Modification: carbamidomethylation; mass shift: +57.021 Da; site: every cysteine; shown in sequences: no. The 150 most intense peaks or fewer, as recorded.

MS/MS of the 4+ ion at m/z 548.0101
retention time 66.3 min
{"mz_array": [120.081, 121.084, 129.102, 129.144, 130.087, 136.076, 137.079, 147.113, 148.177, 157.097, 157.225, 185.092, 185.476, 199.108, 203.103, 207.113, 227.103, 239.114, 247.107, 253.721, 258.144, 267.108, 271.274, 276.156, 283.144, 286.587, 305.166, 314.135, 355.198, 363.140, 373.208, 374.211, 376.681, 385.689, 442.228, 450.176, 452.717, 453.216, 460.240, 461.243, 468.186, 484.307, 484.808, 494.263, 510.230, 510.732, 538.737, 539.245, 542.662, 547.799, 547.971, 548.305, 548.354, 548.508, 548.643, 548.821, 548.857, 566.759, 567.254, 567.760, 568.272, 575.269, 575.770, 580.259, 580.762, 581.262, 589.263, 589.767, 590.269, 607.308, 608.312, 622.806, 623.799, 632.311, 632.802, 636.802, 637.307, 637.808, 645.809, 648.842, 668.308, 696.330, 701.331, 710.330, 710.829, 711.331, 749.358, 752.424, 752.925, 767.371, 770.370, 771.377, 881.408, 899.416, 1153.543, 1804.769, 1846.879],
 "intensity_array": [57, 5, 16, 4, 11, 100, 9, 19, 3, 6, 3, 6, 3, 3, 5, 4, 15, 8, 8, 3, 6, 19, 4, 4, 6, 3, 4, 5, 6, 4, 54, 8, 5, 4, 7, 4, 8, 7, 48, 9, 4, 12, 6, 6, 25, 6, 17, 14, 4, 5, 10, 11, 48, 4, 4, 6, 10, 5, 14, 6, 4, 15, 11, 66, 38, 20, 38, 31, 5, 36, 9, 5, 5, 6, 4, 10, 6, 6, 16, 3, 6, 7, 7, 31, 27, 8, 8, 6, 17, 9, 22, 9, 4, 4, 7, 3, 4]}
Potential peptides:
1. HENSLSVHDGTLEYFSPEK - 99%
PTMs: none | Elemental formula: C96H141N25O34 | Theoretical neutral mass: 2188.0073 Da | Precursor mass error: +1.8 ppm | Matched intensity: 75% | Cleavages seen: 15 of 18 | Measured neutral mass: 2188.011 Da | Residues the ladder does not order: H1-E2, N3-S4, L5-S6
Peak assignments:
120.081 immonium F
121.084 immonium F 13C
129.102 y_1-18
130.087 y_1-17
136.076 immonium Y
137.079 immonium Y 13C
147.113 y_1
157.097 int SP-28
185.092 int SP
199.108 int PE-28
227.103 int PE
239.114 a_2
258.144 y_2-18
267.108 b_2
276.156 y_2
314.135 int SPE
355.198 y_3-18
363.140 b_3-18
373.208 y_3
374.211 y_3 13C
376.681 y_6-18^2
385.689 y_6^2
442.228 y_4-18
450.176 b_4-18
452.717 b_8^2
453.216 b_8^2 13C
460.240 y_4
461.243 y_4 13C
468.186 b_4
510.230 b_9^2
510.732 b_9^2 13C
538.737 b_10^2
580.259 b_11-18^2
580.762 b_11-18^2 13C
581.262 b_11-18^2 13C2
589.263 b_11^2
589.767 b_11^2 13C
590.269 b_11^2 13C2
607.308 y_5
608.312 y_5 13C
636.802 b_12-18^2
637.307 b_12-18^2 13C
637.808 b_12-18^2 13C2
645.809 b_12^2
668.308 b_6
701.331 b_13-18^2
710.330 b_13^2
710.829 b_13^2 13C
711.331 b_13^2 13C2
749.358 b_7-18
767.371 b_7
770.370 y_6
771.377 y_6 13C
881.408 y_7-18
899.416 y_7
1153.543 y_10-17

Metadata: Enzyme used for proteolysis: trypsin. The mass spectrometer used was Orbitrap Exploris 480, with HCD as the fragmentation method.